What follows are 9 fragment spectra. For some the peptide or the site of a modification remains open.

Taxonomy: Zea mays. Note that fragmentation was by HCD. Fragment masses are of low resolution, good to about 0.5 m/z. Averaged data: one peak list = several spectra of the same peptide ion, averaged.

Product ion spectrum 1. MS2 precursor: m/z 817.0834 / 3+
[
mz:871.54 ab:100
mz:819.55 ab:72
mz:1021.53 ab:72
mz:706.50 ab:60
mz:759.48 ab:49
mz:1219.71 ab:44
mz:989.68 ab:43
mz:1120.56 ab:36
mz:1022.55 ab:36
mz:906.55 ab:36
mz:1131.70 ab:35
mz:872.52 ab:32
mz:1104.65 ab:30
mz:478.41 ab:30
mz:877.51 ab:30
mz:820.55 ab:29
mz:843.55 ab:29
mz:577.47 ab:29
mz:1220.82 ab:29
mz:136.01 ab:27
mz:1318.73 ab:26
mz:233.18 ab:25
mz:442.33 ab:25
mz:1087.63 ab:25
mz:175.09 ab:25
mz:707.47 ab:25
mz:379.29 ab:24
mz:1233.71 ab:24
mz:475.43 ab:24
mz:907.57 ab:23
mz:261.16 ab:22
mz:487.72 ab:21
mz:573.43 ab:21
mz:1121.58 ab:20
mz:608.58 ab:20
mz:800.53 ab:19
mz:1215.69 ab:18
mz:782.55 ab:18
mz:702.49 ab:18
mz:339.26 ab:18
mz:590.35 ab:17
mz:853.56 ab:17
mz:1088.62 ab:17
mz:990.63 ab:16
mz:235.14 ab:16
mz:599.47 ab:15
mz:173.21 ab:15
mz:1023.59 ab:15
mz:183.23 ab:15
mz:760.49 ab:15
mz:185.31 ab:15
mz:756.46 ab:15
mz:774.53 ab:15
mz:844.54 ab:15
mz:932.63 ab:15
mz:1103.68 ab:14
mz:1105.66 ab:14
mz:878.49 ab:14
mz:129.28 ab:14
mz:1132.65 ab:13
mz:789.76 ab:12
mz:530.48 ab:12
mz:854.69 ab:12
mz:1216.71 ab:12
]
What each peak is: y1 at 175.09, b2-NH3 at 183.23, y3 at 379.29, y4 at 478.41, y5 at 577.47, y6 at 706.50, y6 M+1 at 707.47, b14++ at 759.48, b7-H2O at 782.55, b7 at 800.53, y7 at 819.55, y7 M+1 at 820.55, a8 at 843.55, b8-H2O at 853.56, b8 at 871.54, y8 at 932.63, y9 at 989.68, y9 M+1 at 990.63, y10-NH3 at 1087.63, y10-NH3 M+1 at 1088.62, a10 at 1103.68, y10 at 1104.65, y10 M+1 at 1105.66, b10 at 1131.70, b10 M+1 at 1132.65, y11 at 1219.71, y11 M+1 at 1220.82, y12 at 1318.73
What it could be:
- AQDRDLTAPYVDDGLIEVVGFR	99%
Order taken from the database: A1-T7, P9-Y10, G20-F21

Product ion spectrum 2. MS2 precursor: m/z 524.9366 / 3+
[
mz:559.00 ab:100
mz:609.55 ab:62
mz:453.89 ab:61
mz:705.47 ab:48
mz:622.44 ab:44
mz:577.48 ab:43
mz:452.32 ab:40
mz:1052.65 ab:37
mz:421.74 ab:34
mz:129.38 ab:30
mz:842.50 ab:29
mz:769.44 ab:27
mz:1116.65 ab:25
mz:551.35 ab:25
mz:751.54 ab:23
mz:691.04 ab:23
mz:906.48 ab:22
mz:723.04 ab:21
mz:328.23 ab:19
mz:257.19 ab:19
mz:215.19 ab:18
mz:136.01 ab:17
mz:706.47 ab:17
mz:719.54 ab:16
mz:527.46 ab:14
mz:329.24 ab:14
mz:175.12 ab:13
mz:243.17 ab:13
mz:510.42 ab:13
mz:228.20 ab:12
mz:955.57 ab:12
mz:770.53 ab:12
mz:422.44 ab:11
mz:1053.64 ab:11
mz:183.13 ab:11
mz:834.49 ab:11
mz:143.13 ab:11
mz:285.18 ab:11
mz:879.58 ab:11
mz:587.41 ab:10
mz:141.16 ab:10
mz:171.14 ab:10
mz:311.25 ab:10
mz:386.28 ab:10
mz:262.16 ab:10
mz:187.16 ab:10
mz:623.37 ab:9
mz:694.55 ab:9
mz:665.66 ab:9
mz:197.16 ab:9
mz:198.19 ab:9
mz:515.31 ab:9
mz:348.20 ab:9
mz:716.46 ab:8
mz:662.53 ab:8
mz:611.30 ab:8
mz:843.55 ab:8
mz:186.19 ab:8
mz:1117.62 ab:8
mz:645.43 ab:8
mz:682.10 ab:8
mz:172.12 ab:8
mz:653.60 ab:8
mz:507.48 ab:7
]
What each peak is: immonium Y at 136.01, y1 at 175.12, b3 at 186.19, y2-NH3 or a4 at 215.19, b4 at 243.17, a5 at 328.23, y4 at 452.32, y8++ at 453.89, y9++ at 510.42, y5 at 551.35, y10++ at 559.00, y11++ at 609.55, y6 at 622.44, y6 M+1 at 623.37, b14-H2O++ at 662.53, b15-H2O++ at 691.04, y13++ at 694.55, y14++ at 723.04, y15++ at 751.54, y7 at 769.44, y7 M+1 at 770.53, y8 at 906.48, y10 at 1116.65, y10 M+1 at 1117.62
What it could be:
- AGGGLTPLHM(+15.99)AVGYGR	99%
Order taken from the database: G13-G15

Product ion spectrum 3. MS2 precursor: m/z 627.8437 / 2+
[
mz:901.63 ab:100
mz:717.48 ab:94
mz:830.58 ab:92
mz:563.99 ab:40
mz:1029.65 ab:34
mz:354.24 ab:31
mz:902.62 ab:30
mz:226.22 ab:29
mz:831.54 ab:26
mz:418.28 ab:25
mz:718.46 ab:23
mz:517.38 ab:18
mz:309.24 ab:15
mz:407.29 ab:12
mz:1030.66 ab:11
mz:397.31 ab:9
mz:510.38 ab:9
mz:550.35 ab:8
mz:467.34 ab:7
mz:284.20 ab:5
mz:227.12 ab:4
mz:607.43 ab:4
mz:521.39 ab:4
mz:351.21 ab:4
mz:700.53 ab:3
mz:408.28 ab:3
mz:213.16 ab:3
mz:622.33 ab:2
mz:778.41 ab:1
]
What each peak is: b3 at 226.22, b5 at 354.24, a6 at 397.31, b6-H2O at 407.29, y4 at 418.28, a7 at 510.38, y5 at 517.38, b7-NH3 at 521.39, y12++ at 563.99, y7-NH3 at 700.53, y7 at 717.48, y7 M+1 at 718.46, y8 at 830.58, y8 M+1 at 831.54, y9 at 901.63, y9 M+1 at 902.62, y11 at 1029.65, y11 M+1 at 1030.66
What it could be:
- AGPGAALVTVGEGR	99%
Order taken from the database: A1-G2, G4-A5, V8-T9, G11-R14

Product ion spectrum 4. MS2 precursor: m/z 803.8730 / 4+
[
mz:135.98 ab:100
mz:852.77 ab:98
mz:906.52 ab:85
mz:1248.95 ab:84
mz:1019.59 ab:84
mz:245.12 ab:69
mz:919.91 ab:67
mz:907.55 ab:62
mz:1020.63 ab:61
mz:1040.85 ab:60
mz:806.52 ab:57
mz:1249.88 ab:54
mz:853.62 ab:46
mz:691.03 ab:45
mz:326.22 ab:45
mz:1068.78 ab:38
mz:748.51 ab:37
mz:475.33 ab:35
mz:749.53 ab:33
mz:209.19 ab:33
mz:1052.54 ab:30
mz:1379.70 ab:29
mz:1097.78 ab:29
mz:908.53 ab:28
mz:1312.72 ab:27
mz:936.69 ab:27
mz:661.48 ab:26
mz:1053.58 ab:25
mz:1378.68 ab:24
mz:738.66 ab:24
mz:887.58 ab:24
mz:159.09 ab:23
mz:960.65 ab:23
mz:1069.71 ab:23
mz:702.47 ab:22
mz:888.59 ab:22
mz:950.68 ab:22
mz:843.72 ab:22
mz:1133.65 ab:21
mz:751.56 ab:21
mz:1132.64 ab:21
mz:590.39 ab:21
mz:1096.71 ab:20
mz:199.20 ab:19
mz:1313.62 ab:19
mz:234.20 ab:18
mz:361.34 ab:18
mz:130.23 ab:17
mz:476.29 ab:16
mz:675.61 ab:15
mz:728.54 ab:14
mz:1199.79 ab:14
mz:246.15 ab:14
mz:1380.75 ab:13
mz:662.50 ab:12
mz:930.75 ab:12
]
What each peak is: immonium Y at 135.98, immonium W at 159.09, b2 at 209.19, y3 at 361.34, y4 at 475.33, y5 at 590.39, y6 at 661.48, y6 M+1 at 662.50, y7 at 748.51, b15++ at 852.77, y9 at 906.52, y9 M+1 at 907.55, b17-H2O++ at 950.68, y10 at 1019.59, y10 M+1 at 1020.63, b18++ at 1040.85, b19++ at 1097.78, y11 at 1132.64, b12 at 1379.70, b12 M+1 at 1380.75
What it could be:
- AHSGDVHC(+57.02)VDWN(+0.98)PLDVNYILTGSADNSVR	75%
- AHSGDVHC(+57.02)VDWNPLDVN(+0.98)YILTGSADNSVR	10%
The doubt is over which residue is modified.

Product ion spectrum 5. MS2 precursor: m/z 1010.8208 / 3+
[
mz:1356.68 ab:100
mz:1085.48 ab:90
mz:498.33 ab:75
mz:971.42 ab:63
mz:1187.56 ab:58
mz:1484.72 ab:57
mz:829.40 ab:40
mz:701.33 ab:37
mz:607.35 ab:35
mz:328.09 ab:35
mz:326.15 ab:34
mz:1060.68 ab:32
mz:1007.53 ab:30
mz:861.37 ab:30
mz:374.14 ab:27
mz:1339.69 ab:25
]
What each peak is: y5 at 607.35, y8 at 971.42, y9 at 1085.48, y12-NH3 at 1339.69, y12 at 1356.68, y13 at 1484.72
What it could be:
- ATSELGWTPEFDLVQGLTNSYNLDFGR	60%

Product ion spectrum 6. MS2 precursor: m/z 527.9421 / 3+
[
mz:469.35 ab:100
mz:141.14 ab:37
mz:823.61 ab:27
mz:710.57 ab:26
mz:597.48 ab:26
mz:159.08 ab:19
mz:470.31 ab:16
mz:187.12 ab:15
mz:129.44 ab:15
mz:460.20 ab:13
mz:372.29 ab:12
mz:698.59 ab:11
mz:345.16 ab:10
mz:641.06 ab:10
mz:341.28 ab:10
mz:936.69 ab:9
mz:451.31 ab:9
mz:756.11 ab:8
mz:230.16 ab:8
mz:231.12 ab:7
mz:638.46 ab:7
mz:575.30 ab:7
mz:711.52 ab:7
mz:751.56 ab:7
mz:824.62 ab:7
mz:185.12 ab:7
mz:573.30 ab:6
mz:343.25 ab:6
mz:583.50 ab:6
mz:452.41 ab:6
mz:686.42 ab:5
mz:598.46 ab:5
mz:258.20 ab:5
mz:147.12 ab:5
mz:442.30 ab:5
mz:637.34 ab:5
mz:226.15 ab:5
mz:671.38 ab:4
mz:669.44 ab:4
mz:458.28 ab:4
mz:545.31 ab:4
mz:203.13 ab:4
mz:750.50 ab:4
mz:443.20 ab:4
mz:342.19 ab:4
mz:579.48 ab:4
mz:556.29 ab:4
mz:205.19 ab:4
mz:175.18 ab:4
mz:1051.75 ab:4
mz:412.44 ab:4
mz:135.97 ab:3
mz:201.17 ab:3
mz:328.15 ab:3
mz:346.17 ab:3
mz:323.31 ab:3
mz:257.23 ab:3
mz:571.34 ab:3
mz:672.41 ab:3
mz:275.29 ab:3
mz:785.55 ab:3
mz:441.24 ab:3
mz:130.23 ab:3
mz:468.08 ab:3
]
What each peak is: y1 at 147.12, a2 at 159.08, b2 at 187.12, y2-H2O at 257.23, y2-NH3 at 258.20, y2 at 275.29, y3 at 372.29, y7++ at 412.44, y4-H2O at 451.31, y4 at 469.35, y4 M+1 at 470.31, y10++ at 583.50, y5 at 597.48, y5 M+1 at 598.46, y11++ at 641.06, y12++ at 698.59, y6 at 710.57, y6 M+1 at 711.52, y13++ at 756.11, y7 at 823.61, y7 M+1 at 824.62, y8 at 936.69, y9 at 1051.75
What it could be:
- ADDDNDLLLKPPQK	99%
Order taken from the database: none

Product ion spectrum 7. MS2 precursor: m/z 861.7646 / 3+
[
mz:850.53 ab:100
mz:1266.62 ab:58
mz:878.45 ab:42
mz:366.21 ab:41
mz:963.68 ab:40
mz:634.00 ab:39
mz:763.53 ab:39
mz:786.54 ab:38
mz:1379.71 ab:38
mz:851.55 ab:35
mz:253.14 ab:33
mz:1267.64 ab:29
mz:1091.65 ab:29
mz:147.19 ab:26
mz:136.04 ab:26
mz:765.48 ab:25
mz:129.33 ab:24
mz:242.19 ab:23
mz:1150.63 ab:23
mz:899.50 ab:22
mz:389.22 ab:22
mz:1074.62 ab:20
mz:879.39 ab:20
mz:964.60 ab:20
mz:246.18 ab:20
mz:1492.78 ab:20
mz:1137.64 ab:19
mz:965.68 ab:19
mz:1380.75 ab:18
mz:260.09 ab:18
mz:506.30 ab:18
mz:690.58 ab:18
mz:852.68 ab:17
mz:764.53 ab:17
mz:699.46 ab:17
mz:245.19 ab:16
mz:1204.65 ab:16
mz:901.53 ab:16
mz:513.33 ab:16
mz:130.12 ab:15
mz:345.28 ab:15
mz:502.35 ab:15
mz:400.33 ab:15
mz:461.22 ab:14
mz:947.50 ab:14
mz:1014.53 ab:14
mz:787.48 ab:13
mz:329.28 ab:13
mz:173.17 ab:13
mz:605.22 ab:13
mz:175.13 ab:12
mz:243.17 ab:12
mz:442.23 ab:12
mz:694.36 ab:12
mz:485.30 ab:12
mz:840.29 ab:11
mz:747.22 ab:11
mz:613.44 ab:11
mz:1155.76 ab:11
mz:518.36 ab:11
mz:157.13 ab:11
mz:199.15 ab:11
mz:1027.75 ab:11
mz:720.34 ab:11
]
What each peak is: y1 at 147.19, y3++ at 173.17, y2 at 246.18, b2 at 253.14, y3 at 345.28, b3 at 366.21, a5 at 506.30, b12++ at 634.00, b13++ at 690.58, b6 at 694.36, b14++ at 747.22, y7 at 763.53, y7 M+1 at 764.53, b7 at 765.48, y8 at 850.53, y8 M+1 at 851.55, b8 at 878.45, b8 M+1 at 879.39, b9-H2O at 947.50, y9 at 963.68, y9 M+1 at 964.60, y10-NH3 at 1074.62, y10 at 1091.65, b11 at 1137.64, y11 at 1204.65, b12 at 1266.62, b12 M+1 at 1267.64, b13 at 1379.71, b13 M+1 at 1380.75, b14 at 1492.78
What it could be:
- DHIPAC(+57.02)AISGDELLQISGDM(+15.99)VVVK	99%
Order taken from the database: D1-H2, P4-C6, S9-D11, G18-V21

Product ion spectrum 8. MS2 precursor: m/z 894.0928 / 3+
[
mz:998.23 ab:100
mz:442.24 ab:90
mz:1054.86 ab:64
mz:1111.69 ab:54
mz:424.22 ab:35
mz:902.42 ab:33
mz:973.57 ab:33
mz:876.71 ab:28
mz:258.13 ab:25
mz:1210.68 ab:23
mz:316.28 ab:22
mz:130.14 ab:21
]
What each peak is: y1-NH3 at 130.14, b2 at 258.13, b4-H2O at 442.24, y7 at 902.42, y8 at 973.57, y17++ at 998.23, y18++ at 1054.86, b21++ at 1210.68
What it could be:
- EQSDLIEDVVDEVVHAYHHGFNK	90%
Order taken from the database: E1-Q2, S3-L5, E7-H15, Y17-F21, N22-K23

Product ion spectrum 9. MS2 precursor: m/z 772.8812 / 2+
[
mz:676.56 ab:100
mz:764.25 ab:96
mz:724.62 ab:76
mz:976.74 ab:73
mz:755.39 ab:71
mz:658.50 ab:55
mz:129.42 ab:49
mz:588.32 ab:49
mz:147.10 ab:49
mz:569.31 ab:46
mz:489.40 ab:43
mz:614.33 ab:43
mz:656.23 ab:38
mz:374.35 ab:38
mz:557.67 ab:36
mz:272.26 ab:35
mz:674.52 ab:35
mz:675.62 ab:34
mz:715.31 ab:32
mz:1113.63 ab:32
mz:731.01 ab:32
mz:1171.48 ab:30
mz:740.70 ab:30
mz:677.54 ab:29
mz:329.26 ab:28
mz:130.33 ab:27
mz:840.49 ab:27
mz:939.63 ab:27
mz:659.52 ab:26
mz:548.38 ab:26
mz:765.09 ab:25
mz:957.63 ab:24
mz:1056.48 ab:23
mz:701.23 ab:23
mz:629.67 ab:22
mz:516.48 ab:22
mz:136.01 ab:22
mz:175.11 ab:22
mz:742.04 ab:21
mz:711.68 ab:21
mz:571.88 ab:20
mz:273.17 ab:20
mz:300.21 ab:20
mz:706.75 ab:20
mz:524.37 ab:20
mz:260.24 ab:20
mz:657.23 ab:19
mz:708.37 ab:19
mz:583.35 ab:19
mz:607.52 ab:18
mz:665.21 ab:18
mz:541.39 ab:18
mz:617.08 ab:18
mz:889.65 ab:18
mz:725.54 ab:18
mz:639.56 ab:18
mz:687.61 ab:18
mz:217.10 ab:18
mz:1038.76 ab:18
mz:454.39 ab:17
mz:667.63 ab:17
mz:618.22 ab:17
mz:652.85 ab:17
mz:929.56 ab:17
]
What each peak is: y1 at 147.10, b2 at 217.10, y2 at 260.24, b3-H2O at 300.21, y3 at 374.35, y4 at 489.40, a5 at 541.39, y10++ at 557.67, b5 at 569.31, y5 at 588.32, y11++ at 614.33, b6 at 656.23, b6 M+1 at 657.23, y12++ at 665.21, y6 at 687.61, y13++ at 715.31, parent-H2O++ at 764.25, b8-H2O at 840.49, y8 at 889.65, b9 at 957.63, y9 at 976.74, b10 at 1056.48, y10 at 1113.63, b11 at 1171.48
What it could be:
- DTTNHSTTVVDNLK	99%
Order taken from the database: none